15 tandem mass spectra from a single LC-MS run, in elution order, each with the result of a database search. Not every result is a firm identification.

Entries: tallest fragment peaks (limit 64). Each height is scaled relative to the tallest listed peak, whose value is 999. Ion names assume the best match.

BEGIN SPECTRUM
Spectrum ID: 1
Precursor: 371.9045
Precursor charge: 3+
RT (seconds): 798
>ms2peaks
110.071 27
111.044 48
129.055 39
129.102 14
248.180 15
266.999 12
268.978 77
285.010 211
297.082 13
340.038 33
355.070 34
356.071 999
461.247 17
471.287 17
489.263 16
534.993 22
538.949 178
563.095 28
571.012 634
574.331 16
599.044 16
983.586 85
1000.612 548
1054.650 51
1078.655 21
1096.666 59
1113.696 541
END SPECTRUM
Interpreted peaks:
574.33: y5
1113.70: precursor
Best candidate: RRKVSAQRL - weak, 60% / something unlisted - weak, 40%
Precursor neutral mass: 1112.692 Da

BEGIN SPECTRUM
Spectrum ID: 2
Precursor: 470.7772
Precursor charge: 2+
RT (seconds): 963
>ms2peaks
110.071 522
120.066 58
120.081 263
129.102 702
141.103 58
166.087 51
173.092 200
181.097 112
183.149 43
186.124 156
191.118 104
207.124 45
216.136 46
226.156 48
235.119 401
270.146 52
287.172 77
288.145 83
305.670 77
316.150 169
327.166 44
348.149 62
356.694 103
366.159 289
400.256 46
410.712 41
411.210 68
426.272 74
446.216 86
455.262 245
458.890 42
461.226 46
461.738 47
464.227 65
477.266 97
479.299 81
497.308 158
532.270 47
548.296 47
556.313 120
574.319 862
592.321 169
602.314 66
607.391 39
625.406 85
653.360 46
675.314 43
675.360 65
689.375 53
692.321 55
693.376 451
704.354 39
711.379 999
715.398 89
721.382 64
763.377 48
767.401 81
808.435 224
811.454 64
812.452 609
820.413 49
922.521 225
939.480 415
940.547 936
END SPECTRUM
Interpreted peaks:
316.15: y3 +PEA
602.31: y6 +SKA
715.40: y7 +L
812.45: y8 +P
226.16: b2 +KP
426.27: b4 +LS
625.41: b6 +KA
607.39: b6-H2O
940.55: precursor
Best candidate: KPLSKAPEA - strong, 90%
Formula: C42H73N11O13
Monoisotopic mass: 939.5389 Da
Precursor neutral mass: 939.540 Da

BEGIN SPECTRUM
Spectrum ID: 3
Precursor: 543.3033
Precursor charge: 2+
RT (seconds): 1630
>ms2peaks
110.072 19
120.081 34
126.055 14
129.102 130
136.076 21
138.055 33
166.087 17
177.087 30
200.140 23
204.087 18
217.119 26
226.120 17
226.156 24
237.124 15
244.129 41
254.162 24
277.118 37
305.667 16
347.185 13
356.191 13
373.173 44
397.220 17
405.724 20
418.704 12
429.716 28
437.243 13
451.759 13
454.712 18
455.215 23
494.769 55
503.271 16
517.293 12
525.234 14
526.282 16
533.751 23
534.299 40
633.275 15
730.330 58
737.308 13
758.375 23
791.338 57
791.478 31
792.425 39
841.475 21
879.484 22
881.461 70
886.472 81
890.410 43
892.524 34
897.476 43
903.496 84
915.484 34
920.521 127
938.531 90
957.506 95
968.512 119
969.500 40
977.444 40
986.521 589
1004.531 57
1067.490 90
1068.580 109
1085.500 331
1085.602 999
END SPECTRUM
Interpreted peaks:
166.09: y1 +F
758.38: y6
886.47: y7 +K
957.51: y8 +A
200.14: b2 +KA
791.48: b7
920.52: b8 +E
277.12: y2-H2O
903.50: b8-NH3
451.76: b8-H2O++
892.52: a8
534.30: precursor-H2O++
1085.60: precursor
120.08: F immonium
136.08: Y immonium
Best candidate: KAKAKTYEF - strong, 90%
Formula: C51H80N12O14
Monoisotopic mass: 1084.5917 Da
Precursor neutral mass: 1084.592 Da

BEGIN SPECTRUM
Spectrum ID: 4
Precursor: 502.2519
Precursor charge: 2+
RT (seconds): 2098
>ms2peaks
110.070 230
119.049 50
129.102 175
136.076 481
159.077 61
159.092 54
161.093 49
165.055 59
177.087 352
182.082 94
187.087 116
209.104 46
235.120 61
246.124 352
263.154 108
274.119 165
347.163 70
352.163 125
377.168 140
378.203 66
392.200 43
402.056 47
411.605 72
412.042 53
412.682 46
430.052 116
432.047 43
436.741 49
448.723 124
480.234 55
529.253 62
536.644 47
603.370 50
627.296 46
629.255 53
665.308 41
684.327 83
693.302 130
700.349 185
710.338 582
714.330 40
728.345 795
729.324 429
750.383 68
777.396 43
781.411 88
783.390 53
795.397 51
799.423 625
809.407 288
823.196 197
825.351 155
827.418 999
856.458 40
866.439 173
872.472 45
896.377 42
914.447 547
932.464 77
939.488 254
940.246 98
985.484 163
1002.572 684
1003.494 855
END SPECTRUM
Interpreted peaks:
177.09: y2 +SA
795.40: y7
866.44: y8 +A
209.10: b2 +HA
480.23: b4 +RD
627.30: b5 +F
728.35: b6 +T
827.42: b7 +V
914.45: b8 +S
159.08: y2-H2O
777.40: y7-H2O
710.34: b6-H2O
809.41: b7-H2O
448.72: b8-H2O++
700.35: a6
799.42: a7
1003.49: precursor
110.07: H immonium
Best candidate: HARDFTVSA - very strong, 99%
Formula: C43H66N14O14
Monoisotopic mass: 1002.4883 Da
Precursor neutral mass: 1002.489 Da

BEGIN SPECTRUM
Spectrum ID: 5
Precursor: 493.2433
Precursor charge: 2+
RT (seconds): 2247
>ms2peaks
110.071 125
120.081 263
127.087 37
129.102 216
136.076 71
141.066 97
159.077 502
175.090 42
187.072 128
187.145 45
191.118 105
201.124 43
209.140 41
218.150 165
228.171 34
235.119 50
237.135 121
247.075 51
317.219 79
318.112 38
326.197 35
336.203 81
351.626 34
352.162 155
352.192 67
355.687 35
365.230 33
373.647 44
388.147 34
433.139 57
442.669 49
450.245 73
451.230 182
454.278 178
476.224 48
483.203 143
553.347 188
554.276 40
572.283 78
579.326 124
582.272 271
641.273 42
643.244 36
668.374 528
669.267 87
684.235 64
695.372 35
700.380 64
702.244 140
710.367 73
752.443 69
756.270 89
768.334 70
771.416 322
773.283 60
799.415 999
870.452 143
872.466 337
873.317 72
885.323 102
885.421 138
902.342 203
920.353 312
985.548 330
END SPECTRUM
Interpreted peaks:
218.15: y2 +KA
317.22: y3 +V
454.28: y4 +H
553.35: y5 +V
668.37: y6 +D
799.42: y7 +M
870.45: y8 +A
187.07: b2 +DA
318.11: b3 +M
433.14: b4 +D
669.27: b6 +VH
768.33: b7 +V
201.12: y2-NH3
159.08: a2
641.27: a6
336.20: internal VHV
352.16: internal DVH
365.23: internal HVK
451.23: internal DVHV
483.20: internal MDVH
110.07: H immonium
Best candidate: DAMDVHVKA - very strong, 99%
Formula: C41H68N12O14S
Monoisotopic mass: 984.4699 Da
Precursor neutral mass: 984.472 Da

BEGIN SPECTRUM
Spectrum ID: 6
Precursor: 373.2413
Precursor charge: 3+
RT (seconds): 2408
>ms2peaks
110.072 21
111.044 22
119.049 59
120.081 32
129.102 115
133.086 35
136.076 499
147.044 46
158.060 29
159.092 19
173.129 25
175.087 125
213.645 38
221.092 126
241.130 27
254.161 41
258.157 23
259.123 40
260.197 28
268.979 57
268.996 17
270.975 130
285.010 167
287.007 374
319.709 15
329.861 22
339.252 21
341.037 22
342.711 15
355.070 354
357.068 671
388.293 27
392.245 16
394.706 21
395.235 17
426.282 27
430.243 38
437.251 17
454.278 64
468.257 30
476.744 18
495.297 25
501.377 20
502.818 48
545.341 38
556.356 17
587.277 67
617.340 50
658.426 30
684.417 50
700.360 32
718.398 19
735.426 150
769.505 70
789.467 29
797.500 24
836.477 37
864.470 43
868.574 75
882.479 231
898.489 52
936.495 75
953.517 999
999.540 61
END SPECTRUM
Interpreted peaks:
260.20: y2 +KL
388.29: y3 +K
501.38: y4 +L
258.16: b2 +TR
454.28: b4 +PV
617.34: b5 +Y
241.13: b2-NH3
437.25: b4-NH3
426.28: a4
136.08: Y immonium
Best candidate: TRPVYLKKL - strong, 90%
Formula: C53H92N14O12
Monoisotopic mass: 1116.7019 Da
Precursor neutral mass: 1116.702 Da

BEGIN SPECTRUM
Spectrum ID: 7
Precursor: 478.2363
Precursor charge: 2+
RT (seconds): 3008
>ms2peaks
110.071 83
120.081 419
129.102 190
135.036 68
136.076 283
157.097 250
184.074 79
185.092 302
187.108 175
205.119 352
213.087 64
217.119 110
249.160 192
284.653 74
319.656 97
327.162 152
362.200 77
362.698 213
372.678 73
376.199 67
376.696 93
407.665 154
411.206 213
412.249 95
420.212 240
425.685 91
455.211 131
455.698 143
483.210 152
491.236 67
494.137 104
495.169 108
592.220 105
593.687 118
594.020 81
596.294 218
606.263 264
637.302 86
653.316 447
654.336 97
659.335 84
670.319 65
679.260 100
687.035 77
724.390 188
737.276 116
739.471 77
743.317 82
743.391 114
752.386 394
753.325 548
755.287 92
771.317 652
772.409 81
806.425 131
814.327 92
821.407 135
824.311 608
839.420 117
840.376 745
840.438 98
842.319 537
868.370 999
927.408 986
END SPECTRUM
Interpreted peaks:
743.39: y7
840.44: y8 +P
213.09: b2 +DP
606.26: b6
753.33: b7 +F
185.09: a2
110.07: H immonium
120.08: F immonium
Best candidate: DPANAHFIA - strong, 90%
Formula: C43H62N12O13
Monoisotopic mass: 954.4559 Da
Precursor neutral mass: 954.458 Da

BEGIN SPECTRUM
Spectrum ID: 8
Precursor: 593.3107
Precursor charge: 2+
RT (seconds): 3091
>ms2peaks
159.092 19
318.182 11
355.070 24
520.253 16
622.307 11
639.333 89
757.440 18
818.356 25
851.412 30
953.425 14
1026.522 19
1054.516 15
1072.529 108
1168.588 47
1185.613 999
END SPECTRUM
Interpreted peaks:
318.18: y2 +WI
639.33: b5
1054.52: b8 +TQW
622.31: b5-NH3
851.41: b7-NH3
1026.52: a8
1185.61: precursor
159.09: W immonium
Best candidate: RRNPDTQWI - strong, 90%
Formula: C51H80N18O15
Monoisotopic mass: 1184.6051 Da
Precursor neutral mass: 1184.607 Da

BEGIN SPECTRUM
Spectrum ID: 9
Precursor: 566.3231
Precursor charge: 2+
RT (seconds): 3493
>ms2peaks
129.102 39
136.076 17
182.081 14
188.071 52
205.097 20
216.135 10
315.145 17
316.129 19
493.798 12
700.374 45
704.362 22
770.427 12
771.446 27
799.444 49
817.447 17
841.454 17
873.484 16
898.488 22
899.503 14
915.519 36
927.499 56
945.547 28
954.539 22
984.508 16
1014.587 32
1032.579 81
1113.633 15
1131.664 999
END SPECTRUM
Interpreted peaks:
205.10: y1 +W
704.36: y5
817.45: y6 +I
945.55: y7 +K
1032.58: y8 +S
316.13: y2-H2O
Best candidate: VSKILKEEW - strong, 90%
Formula: C53H86N12O15
Monoisotopic mass: 1130.6336 Da
Precursor neutral mass: 1130.632 Da

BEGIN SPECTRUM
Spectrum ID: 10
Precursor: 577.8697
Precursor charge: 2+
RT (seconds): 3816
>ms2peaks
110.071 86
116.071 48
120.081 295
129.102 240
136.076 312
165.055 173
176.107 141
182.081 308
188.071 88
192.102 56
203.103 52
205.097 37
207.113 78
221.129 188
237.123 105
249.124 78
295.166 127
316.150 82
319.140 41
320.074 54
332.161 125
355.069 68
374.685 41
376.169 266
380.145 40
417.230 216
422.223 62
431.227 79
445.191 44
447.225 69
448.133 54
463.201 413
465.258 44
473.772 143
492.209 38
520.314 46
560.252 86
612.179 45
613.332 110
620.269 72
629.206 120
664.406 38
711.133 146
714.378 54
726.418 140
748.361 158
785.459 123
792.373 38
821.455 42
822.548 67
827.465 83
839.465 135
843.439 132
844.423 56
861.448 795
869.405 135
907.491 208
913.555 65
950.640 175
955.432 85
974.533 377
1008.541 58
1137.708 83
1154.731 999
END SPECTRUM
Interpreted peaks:
205.10: y1 +W
785.46: y6
913.56: y7 +K
822.55: b7
950.64: b8 +K
1154.73: precursor
Best candidate: KLKPLLEKW - strong, 90%
Formula: C57H95N13O12
Monoisotopic mass: 1153.7223 Da
Precursor neutral mass: 1153.725 Da
Probable second peptide in the scan: FTDQQKLIY (2+, m/z 578.31): y1 182.08, b2 249.12, y2 295.17, b4 492.21, b5 620.27, y5 664.41, b6 748.36, b7 861.45, y7 907.49, b8 974.53, y8 1008.54

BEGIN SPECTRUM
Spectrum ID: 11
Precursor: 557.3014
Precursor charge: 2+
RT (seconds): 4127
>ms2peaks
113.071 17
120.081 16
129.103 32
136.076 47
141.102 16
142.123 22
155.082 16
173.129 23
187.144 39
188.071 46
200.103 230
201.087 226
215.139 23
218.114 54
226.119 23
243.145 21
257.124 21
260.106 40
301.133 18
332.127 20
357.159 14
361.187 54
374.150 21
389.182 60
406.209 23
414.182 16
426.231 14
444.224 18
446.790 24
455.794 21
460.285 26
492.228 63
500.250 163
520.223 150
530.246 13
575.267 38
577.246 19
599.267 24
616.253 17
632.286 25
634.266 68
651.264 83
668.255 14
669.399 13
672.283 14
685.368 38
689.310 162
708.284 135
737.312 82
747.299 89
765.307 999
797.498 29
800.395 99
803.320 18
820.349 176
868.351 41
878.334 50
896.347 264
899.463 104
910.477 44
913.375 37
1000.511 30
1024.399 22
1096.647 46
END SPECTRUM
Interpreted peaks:
500.25: y4
685.37: y6 +GK
800.40: y7 +D
899.46: y8 +V
1000.51: y9 +T
215.14: b2 +IT
187.14: a2
Best candidate: ITVDGKPPTW - strong, 90%
Formula: C52H80N12O15
Monoisotopic mass: 1112.5866 Da
Precursor neutral mass: 1112.588 Da
Probable second peptide in the scan: MPAGYMGGMQA (2+, m/z 557.23): y2 218.11, b4 357.16, b5 520.22, b6 651.26, b7 708.28, b8 765.31, b9 896.35, b10 1024.40

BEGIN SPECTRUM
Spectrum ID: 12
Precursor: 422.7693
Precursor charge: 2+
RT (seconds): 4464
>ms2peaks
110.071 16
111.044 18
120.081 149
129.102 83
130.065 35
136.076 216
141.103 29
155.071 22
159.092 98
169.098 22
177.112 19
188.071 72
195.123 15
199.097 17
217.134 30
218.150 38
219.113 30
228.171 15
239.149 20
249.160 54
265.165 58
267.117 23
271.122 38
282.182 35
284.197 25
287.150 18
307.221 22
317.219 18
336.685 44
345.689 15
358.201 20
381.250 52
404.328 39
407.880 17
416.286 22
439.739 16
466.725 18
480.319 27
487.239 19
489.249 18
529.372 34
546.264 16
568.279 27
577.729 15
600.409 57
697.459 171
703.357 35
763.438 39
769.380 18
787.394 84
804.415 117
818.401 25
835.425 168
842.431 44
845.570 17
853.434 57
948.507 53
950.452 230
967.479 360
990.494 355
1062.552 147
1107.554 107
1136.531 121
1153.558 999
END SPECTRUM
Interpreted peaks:
218.15: y2 +KA
317.22: y3 +V
416.29: y4 +V
529.37: y5 +L
600.41: y6 +A
697.46: y7 +P
217.13: a2
120.08: F immonium
Best candidate: FPALVVKA - strong, 90%
Formula: C42H69N9O9
Monoisotopic mass: 843.5218 Da
Precursor neutral mass: 843.524 Da
Probable second peptide in the scan: LYMRIRDNW (3+, m/z 422.89): y5 703.36, b7 948.51, y7 990.49, b8 1062.55, y8 1153.56

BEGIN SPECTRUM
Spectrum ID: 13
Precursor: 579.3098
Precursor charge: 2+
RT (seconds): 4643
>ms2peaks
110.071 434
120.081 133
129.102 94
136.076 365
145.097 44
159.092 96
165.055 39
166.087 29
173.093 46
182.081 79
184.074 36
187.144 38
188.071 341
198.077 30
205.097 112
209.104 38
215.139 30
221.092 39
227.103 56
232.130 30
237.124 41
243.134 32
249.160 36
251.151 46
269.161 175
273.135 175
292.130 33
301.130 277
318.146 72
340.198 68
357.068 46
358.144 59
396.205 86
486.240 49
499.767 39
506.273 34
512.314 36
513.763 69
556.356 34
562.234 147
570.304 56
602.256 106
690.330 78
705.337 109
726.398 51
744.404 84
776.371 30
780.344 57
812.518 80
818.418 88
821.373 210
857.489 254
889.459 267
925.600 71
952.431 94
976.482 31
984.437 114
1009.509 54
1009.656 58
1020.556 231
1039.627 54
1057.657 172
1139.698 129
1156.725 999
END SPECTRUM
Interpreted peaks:
269.16: y2 +HL
340.20: y3 +A
744.40: y6 +YQI
857.49: y7 +L
1020.56: y8 +Y
301.13: b2 +HY
705.34: b5 +LYQ
818.42: b6 +I
889.46: b7 +A
513.76: b8++ +H
251.15: y2-H2O
396.21: b3-H2O
273.14: a2
570.30: precursor-H2O++
110.07: H immonium
136.08: Y immonium
Best candidate: HYLYQIAHL - very strong, 99%
Formula: C56H80N14O13
Monoisotopic mass: 1156.6029 Da
Precursor neutral mass: 1156.605 Da
Probable second peptide in the scan: ATYMKPEMW (2+, m/z 578.76): b2 173.09, y1 205.10, y4 562.23, y5 690.33, y6 821.37, b8 952.43, y7 984.44

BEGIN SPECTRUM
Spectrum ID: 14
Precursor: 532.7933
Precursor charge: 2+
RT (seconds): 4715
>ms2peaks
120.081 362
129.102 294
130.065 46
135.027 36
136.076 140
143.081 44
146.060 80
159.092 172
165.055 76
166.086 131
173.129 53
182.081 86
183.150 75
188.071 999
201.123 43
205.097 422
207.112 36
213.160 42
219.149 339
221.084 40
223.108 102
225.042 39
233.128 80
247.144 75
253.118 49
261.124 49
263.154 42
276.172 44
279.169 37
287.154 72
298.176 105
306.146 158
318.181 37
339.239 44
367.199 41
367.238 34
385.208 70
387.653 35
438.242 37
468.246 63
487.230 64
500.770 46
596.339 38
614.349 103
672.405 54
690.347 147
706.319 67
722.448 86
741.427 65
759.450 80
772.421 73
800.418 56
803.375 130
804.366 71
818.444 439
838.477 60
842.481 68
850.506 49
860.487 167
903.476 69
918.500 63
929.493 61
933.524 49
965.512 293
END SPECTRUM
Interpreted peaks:
205.10: y1 +W
306.15: y2 +T
690.35: y6
818.44: y7 +K
965.51: y8 +F
247.14: b2 +VF
672.41: b6
759.45: b7 +S
860.49: b8 +T
741.43: b7-H2O
842.48: b8-H2O
219.15: a2
173.13: internal IS-CO
201.12: internal IS
276.17: internal FK
298.18: internal PIS
339.24: internal KPI
385.21: internal PISS
120.08: F immonium
159.09: W immonium
Best candidate: VFKPISSTW - very strong, 99%
Formula: C52H77N11O13
Monoisotopic mass: 1063.5702 Da
Precursor neutral mass: 1063.572 Da

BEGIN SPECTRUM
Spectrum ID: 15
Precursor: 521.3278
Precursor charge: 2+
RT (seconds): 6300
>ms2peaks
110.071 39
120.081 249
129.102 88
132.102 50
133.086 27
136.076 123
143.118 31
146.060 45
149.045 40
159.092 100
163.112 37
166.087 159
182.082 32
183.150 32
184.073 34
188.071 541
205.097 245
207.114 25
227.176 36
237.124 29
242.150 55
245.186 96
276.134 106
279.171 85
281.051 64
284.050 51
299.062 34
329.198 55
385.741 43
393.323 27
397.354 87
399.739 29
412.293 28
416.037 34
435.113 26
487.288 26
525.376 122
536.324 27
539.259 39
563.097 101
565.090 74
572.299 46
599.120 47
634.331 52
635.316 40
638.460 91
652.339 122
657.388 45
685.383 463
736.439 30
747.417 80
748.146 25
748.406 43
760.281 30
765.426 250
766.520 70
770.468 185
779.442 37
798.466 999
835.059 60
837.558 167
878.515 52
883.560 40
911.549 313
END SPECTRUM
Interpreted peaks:
205.10: y1 +W
276.13: y2 +A
412.29: b4
525.38: b5 +L
638.46: b6 +I
766.52: b7 +Q
837.56: b8 +A
159.09: W immonium
Best candidate: KVLALIQAW - strong, 90%
Formula: C51H84N12O11
Monoisotopic mass: 1040.6383 Da
Precursor neutral mass: 1040.641 Da

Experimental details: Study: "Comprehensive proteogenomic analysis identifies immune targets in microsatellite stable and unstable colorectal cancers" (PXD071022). Origin (species): Homo sapiens. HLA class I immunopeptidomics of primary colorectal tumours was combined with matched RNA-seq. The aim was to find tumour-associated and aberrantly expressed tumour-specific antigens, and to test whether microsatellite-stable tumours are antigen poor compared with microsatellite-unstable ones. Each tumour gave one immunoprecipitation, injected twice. The peptides were analyzed without enzymatic digestion. Data acquired on Orbitrap Ascend.